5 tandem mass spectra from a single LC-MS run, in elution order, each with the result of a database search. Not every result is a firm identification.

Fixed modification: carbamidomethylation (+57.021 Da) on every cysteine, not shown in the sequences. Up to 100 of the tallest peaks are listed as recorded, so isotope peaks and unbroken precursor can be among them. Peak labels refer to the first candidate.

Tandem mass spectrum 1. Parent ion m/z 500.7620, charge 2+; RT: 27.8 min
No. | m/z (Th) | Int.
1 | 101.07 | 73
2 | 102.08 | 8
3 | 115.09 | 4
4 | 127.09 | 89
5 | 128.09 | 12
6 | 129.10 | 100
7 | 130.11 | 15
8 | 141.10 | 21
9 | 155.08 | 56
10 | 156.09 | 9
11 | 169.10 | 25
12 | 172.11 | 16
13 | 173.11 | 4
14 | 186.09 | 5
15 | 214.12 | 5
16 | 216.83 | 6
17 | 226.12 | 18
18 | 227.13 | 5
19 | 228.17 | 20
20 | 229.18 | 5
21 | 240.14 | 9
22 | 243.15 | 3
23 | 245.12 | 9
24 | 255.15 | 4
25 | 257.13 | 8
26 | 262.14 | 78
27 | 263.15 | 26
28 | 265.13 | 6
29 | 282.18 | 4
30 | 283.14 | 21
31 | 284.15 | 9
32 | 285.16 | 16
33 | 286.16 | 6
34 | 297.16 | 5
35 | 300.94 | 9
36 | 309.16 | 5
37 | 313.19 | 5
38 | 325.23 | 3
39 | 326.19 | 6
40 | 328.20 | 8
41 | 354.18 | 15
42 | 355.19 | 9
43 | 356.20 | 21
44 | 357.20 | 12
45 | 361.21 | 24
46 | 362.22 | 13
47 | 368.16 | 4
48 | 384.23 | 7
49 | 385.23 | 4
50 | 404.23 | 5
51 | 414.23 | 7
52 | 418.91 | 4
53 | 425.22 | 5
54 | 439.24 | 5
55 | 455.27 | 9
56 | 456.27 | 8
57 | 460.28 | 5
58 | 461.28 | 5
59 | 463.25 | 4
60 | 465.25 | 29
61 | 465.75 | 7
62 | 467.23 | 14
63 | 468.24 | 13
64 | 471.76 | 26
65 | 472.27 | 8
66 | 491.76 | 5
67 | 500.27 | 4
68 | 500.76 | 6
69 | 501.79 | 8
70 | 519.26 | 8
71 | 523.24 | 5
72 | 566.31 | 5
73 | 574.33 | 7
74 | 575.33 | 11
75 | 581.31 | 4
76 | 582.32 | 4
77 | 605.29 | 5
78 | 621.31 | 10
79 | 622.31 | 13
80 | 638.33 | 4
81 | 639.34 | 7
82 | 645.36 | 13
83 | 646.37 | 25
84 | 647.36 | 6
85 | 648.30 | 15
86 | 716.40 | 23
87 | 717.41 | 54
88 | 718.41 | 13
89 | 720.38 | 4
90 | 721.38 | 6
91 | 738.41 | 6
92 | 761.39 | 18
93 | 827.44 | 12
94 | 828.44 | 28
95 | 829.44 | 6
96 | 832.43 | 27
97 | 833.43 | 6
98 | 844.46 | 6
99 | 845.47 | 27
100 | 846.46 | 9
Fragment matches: 404.23 y3 +QTR, 519.26 y4 +D, 648.30 y5 +E, 761.39 y6 +L, 832.43 y7 +A, 465.25 y8 2+ +P, 169.10 b2 +AP, 240.14 b3 +A, 141.10 a2, 491.76 parent-H2O 2+, 500.76 parent 2+, 101.07 immonium Q, 102.08 immonium Q iso1, 465.75 y8 2+ iso1, 833.43 y7 iso1
Interpretation: APALEDQTR
Match confidence: probable, 90%
Other contenders: none
Probable second peptide in the scan: GPQAANVVKD (2+, m/z 499.78): 155.08 b2, 262.14 y2, 283.14 b3, 354.18 b4, 361.21 y3, 425.22 b5, 460.28 y4, 574.33 y5, 638.33 b7, 645.36 y6, 716.40 y7, 844.46 y8

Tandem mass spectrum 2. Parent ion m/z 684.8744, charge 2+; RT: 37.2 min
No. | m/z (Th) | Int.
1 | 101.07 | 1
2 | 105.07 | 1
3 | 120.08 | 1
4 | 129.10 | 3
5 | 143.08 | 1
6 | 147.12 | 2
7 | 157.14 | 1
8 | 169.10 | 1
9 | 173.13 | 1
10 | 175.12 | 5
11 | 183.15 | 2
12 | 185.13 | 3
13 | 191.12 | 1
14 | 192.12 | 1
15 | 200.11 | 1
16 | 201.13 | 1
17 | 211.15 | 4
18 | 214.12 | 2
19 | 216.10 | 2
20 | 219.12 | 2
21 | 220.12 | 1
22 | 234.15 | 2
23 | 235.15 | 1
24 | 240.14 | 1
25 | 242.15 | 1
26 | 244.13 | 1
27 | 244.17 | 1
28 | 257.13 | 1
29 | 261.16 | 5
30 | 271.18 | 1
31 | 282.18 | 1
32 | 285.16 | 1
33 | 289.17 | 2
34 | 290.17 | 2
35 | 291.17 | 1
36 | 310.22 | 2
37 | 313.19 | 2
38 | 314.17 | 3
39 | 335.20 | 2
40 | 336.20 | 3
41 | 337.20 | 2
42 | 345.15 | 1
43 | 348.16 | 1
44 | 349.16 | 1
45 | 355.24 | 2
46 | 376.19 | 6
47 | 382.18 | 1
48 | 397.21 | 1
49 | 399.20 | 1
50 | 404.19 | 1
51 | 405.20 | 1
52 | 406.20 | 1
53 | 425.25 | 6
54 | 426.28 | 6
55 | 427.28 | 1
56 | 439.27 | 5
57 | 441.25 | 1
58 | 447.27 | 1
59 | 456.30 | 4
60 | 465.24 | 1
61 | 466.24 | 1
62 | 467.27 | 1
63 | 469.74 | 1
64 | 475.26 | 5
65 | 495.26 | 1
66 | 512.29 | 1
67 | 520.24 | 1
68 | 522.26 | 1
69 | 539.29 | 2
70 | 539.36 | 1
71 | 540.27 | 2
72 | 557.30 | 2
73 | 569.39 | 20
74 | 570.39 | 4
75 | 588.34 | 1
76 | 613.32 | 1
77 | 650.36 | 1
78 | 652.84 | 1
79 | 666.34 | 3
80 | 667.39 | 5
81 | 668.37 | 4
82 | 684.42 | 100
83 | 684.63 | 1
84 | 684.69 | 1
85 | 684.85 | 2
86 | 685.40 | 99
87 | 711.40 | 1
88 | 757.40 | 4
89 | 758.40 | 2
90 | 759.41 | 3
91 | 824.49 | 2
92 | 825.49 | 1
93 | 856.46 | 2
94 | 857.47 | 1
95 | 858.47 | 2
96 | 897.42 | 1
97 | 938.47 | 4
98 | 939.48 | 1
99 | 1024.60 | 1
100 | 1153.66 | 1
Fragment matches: 175.12 y1 +R, 711.40 y6, 824.49 y7 +I, 1024.60 y9 +TV, 1153.66 y10 +E, 216.10 b2 +SQ, 345.15 b3 +E, 101.07 immonium Q, 825.49 y7 iso1
Interpretation: SQETVINATLHR
Match confidence: probable, 90%
Other contenders: none

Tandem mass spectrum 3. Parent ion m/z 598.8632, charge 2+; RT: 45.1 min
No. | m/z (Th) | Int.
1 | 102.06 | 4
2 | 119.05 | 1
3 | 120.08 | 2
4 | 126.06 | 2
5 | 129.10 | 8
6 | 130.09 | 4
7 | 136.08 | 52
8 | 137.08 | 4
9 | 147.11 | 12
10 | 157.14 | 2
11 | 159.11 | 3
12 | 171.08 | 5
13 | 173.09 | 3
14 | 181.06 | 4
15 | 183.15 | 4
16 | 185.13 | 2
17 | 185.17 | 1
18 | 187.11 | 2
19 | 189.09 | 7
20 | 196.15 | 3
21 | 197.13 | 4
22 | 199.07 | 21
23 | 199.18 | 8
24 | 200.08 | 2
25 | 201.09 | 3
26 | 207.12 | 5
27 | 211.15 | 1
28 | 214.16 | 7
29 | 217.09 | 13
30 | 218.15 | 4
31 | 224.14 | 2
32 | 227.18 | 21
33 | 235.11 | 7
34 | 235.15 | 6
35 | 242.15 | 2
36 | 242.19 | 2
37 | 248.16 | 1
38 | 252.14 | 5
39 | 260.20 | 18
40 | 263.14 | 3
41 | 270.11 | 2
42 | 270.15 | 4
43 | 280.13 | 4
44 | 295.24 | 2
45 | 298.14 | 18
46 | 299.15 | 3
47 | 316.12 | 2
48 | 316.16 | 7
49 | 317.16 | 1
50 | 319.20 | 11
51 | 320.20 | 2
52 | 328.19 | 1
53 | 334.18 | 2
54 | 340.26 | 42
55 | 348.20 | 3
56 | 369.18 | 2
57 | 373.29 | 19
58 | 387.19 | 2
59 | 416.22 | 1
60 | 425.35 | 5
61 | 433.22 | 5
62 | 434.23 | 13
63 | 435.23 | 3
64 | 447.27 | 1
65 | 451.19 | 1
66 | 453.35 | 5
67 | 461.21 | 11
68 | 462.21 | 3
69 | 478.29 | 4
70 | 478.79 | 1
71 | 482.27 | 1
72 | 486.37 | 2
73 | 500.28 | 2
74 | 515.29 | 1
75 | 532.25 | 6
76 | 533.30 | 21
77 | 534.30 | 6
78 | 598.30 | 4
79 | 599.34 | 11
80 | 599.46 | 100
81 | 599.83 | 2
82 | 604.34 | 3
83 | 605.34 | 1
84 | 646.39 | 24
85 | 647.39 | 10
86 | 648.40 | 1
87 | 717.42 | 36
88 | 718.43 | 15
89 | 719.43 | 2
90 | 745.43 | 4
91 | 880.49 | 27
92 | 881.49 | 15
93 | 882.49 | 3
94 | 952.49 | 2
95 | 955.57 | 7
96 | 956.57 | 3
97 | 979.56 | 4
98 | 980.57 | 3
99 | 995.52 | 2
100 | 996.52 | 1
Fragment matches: 147.11 y1 +K, 745.43 y7, 955.57 y9 +PI, 478.29 y9 2+, 242.15 b2 +QL, 129.10 y1-H2O, 130.09 y1-NH3, 187.11 y2-NH3, 224.14 b2-H2O, 214.16 a2, 478.79 y9 2+ iso1, 956.57 y9 iso1
Interpretation: QLPIAQQLTGK
Match confidence: likely, 70%
Other contenders: none

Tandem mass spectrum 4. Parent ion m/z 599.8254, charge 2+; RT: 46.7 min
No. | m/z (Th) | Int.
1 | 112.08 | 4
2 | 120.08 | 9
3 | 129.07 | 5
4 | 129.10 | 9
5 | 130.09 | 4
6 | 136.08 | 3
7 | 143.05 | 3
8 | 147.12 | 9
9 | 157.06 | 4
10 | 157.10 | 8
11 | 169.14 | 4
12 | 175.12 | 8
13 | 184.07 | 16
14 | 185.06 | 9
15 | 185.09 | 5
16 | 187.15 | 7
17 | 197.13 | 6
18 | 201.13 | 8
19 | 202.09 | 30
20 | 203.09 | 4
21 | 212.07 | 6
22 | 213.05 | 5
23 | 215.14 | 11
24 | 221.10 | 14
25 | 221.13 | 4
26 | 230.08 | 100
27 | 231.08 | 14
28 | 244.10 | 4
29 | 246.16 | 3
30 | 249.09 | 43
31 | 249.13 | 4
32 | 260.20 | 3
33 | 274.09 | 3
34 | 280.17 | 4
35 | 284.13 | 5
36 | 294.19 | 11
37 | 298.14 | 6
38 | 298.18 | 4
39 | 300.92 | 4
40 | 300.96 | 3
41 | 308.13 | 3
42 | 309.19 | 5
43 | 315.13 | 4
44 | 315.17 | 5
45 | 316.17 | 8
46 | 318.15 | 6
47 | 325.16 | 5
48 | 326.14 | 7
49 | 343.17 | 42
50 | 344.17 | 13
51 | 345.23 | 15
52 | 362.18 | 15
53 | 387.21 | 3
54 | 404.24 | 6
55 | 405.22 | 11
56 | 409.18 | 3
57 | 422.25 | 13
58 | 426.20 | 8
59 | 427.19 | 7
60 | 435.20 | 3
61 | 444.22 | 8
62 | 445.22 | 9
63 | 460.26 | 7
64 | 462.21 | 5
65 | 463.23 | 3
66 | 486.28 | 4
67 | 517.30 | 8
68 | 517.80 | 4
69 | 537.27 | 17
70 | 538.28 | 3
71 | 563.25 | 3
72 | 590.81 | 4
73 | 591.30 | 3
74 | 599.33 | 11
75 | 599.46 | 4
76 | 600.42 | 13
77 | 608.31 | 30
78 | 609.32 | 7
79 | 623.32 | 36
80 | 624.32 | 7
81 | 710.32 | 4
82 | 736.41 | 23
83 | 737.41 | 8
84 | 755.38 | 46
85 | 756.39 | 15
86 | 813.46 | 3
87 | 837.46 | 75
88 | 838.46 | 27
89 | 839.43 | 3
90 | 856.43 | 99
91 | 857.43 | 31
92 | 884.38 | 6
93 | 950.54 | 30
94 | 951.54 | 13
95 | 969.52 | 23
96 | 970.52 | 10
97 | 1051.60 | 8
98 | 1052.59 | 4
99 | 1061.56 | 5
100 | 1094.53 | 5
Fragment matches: 175.12 y1 +R, 246.16 y2 +A, 345.23 y3 +V, 460.26 y4 +D, 623.32 y5 +Y, 736.41 y6 +I, 837.46 y7 +T, 950.54 y8 +I, 1051.60 y9 +T, 249.09 b2 +M(ox)T, 362.18 b3 +I, 463.23 b4 +T, 517.30 y9-H2O 2+, 185.09 b2-CH4SO, 298.18 b3-CH4SO, 445.22 b4-H2O, 221.10 a2, 590.81 parent-H2O 2+, 136.08 immonium Y, 517.80 y9-H2O 2+ iso1, 624.32 y5 iso1, 737.41 y6 iso1, 838.46 y7 iso1, 951.54 y8 iso1
Interpretation: M(ox)TITIYDVAR
Match confidence: probable, 90%
Other contenders: none
Probable second peptide in the scan: NDITFADQFK (2+, m/z 599.80): 147.12 y1, 230.08 b2, 294.19 y2, 343.17 b3, 422.25 y3, 444.22 b4, 537.27 y4, 608.31 y5, 755.38 y6, 856.43 y7, 969.52 y8

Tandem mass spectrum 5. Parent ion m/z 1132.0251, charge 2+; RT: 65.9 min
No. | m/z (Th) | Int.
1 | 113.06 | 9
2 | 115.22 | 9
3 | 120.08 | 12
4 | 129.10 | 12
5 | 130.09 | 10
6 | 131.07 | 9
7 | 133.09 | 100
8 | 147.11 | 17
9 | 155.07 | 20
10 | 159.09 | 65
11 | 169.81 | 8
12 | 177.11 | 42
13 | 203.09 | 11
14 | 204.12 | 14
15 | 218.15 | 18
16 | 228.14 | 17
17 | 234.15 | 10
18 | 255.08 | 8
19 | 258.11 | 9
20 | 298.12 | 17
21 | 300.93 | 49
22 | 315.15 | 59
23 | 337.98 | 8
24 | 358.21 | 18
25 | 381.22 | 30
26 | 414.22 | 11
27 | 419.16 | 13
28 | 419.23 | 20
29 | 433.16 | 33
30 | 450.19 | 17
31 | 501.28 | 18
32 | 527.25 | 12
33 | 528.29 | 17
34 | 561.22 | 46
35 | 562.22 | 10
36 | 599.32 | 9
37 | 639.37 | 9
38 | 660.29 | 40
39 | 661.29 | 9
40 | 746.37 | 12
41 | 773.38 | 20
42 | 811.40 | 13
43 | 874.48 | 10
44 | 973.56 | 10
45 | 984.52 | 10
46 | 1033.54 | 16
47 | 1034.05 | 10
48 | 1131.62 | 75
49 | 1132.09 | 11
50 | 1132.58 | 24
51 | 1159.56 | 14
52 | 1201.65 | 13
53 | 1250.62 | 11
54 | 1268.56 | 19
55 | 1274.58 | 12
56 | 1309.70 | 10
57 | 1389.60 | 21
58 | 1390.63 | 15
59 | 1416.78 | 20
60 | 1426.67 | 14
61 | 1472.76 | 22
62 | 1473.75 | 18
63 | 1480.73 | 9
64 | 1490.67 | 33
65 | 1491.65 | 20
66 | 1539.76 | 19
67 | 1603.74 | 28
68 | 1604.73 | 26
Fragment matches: 147.11 y1 +K, 218.15 y2 +A, 381.22 y3 +Y, 528.29 y4 +F, 599.32 y5 +A, 746.37 y6 +M(ox), 1159.56 y10, 1274.58 y11 +D, 1389.60 y12 +D, 1490.67 y13 +T, 1603.74 y14 +L, 433.16 b3 +DMW, 561.22 b4 +Q, 660.29 b5 +V, 773.38 b6 +L, 129.10 y1-H2O, 130.09 y1-NH3, 811.40 y7-CH4SO, 1426.67 y13-CH4SO, 1539.76 y14-CH4SO, 414.22 internal WQV, 120.08 immonium F, 159.09 immonium W, 661.29 b5 iso1
Interpretation: DMWQVLTDDGNIEM(ox)AFYAK
Match confidence: confident, 99%
Other contenders: none

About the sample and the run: Cells lysed in 8 M urea by bead beating, reduced (DTT), alkylated (chloroacetamide), trypsin digested, desalted; nanoLC C18 50 min gradient on Q Exactive HF-X, DDA, HCD, positive mode, label-free quantification. Experimental condition: material: bacterial cells; medium: meat simulation medium; time: exponential growth phase. Digest: trypsin. Tandem mass spectra were obtained on Q Exactive HF-X by means of HCD fragmentation.